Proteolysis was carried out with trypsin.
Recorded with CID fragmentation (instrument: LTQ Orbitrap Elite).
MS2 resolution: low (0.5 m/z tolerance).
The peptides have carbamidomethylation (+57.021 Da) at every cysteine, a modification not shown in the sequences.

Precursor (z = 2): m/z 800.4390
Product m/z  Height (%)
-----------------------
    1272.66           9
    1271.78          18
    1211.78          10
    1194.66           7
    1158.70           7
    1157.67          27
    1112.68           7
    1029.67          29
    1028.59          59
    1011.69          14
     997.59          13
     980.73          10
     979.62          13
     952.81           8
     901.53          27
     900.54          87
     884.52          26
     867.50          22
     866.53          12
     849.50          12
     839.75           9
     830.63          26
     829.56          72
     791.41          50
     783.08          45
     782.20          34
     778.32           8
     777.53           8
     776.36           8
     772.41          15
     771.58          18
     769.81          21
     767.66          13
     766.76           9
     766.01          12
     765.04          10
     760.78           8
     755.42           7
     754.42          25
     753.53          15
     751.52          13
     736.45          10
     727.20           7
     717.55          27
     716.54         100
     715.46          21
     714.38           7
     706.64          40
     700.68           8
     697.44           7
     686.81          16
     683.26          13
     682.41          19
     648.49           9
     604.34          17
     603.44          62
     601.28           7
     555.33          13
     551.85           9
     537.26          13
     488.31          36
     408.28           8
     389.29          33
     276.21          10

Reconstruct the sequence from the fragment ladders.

The precursor has m/z 800.4390 and charge 2+, which gives a neutral mass of 1598.863 Da.

From a start of water plus a proton (19.018), the y ions read from the C-terminal end:
y2 276.21: +257.19 = a mass that would fit A + W, or C(+57.02) + P, or E + K/Q, or R + T
y3 389.29: +113.08 = L/I
y4 488.31: +99.02 = V
y5 603.44: +115.13 = D
y6 716.54: +113.10 = L/I
y7 829.56: +113.02 = L/I
y8 900.54: +70.98 = A
y9 1028.59: +128.05 = K/Q
y10 1157.67: +129.08 = E
y11 1271.78: +114.11 = N
Gap from the last y ion to MH+: 328.09 = residues left unassigned

We read the b series from the N-terminus, starting from a proton (1.007):
b? 771.58: +770.57 = residues left unassigned
b? 884.52: +112.94 = L/I
b? 997.59: +113.07 = L/I
b? 1112.68: +115.09 = D
b? 1211.78: +99.10 = V
The last b ion falls 370.08 short of MH+ minus water, which corresponds to residues left unassigned

From these steps alone: <gap 328.09>NE(K/Q)ALLDVL<gap 257.19>. Each L may be isoleucine.

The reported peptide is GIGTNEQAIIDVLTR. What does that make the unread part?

Gap 328.09 -> GIGT (328.175)
Gap 257.19 -> TR (257.149)
The whole peptide comes to 1598.863 Da, against 1598.863 measured.

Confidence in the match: confident
Annotated peaks: 276.21 y2, 389.29 y3, 488.31 y4, 555.33 b6-NH3, 603.44 y5, 604.34 y5 M+1, 682.41 b7-H2O, 706.64 y13-H2O++, 715.46 y13++, 716.54 y6, 717.55 y6 M+1, 753.53 b8-H2O, 754.42 b8-NH3, 755.42 b8-NH3 M+1, 771.58 b8, 791.41 precursor-H2O++, 829.56 y7, 830.63 y7 M+1, 866.53 b9-H2O, 867.50 b9-NH3, 884.52 b9, 900.54 y8, 901.53 y8 M+1, 979.62 b10-H2O, 980.73 b10-H2O M+1, 997.59 b10, 1011.69 y9-NH3, 1028.59 y9, 1029.67 y9 M+1, 1112.68 b11, 1157.67 y10, 1158.70 y10 M+1, 1194.66 b12-NH3, 1211.78 b12, 1271.78 y11, 1272.66 y11 M+1